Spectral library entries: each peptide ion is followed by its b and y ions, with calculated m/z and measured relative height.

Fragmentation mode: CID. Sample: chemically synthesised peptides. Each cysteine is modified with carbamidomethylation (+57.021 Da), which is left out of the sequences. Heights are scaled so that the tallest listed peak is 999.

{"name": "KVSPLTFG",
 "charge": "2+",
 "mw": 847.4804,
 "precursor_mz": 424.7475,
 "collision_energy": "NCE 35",
 "m_z": [223.108,228.171,313.697,315.203,324.155,387.231,412.255,437.239,525.340,534.292,621.324,626.387,720.393,773.456],
 "rel_int": [620,106,30,424,166,288,106,15,242,575,136,999,15,61],
 "ann": ["y2","b2","b6++","b3","y3","b7++","b4","y4","b5","y5","y6","b6","y7","b7"]}

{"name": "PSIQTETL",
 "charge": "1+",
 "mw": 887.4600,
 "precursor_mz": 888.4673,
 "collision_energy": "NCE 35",
 "m_z": [298.176,426.235,463.240,527.282,591.298,656.325,704.383,757.373,791.415],
 "rel_int": [51,640,13,154,205,999,166,922,38],
 "ann": ["b3","b4","y4","b5","y5","b6","y6","b7","y7"]}

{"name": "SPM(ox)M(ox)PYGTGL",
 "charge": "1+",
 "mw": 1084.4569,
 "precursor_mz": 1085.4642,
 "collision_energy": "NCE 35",
 "m_z": [332.127,479.163,510.256,576.216,607.309,739.279,754.344,796.300,897.348,901.379,954.370,998.432],
 "rel_int": [10,250,20,30,999,310,250,110,250,440,60,70],
 "ann": ["b3","b4","y5","b5","y6","b6","y7","b7","b8","y8","b9","y9"]}

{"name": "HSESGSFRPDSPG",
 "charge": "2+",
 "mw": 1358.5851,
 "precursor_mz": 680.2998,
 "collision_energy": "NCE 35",
 "m_z": [225.098,260.124,354.141,441.173,460.217,472.204,493.228,498.194,503.733,550.741,585.226,594.257,611.770,628.305,642.784,732.295,775.373,862.405,888.396,919.427,1006.459,1100.476,1135.501,1187.508,1222.533],
 "rel_int": [204,111,55,92,92,148,37,19,37,999,407,518,37,204,426,55,111,111,278,222,462,296,666,74,500],
 "ann": ["b2","y3","b3","b4","y9++","y5","b9++","b5","y10++","b10++","b6","b11++","y12++","y6","b12++","b7","y7","y8","b8","y9","y10","b10","y11","b11","y12"]}